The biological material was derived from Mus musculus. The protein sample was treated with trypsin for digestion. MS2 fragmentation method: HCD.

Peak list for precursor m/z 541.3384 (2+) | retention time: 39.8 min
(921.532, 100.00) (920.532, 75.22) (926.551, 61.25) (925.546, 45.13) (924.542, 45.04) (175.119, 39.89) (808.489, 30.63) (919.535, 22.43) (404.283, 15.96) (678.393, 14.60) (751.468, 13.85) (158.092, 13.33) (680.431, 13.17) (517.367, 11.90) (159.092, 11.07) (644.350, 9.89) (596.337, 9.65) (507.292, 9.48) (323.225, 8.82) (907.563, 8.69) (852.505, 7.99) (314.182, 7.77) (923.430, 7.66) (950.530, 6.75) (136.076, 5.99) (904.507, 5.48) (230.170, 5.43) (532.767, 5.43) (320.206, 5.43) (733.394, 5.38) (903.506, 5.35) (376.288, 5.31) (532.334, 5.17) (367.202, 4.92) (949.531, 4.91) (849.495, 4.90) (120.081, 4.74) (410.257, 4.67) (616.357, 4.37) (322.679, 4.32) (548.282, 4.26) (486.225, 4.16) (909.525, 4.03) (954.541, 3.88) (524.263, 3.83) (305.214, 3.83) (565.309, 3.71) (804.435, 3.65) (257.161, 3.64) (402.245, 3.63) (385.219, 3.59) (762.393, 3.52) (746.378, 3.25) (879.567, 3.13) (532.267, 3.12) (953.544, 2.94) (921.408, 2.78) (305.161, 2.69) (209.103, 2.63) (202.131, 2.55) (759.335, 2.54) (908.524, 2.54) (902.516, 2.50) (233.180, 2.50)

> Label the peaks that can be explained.
y1 +R 175.119, y4 +AGV 402.245, y5 +Y 565.309, y6 +I 678.393, b1 +(+304.21)-V 404.283, b2 +I 517.367, b3 +Y 680.431, b4 +A 751.468, b5 +G 808.489, b6 +V 907.563, y1-NH3 158.092, y2-NH3 257.161, y3-NH3 314.182, y4-NH3 385.219, y5-NH3 548.282, a1 376.288, a6 879.567, parent-H2O^2 532.334, Y immonium 136.076, tag ion 305.214

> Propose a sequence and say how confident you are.
(+304.21)-VIYAGVR
Match probability: 99%

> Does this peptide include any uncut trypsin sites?
No, none.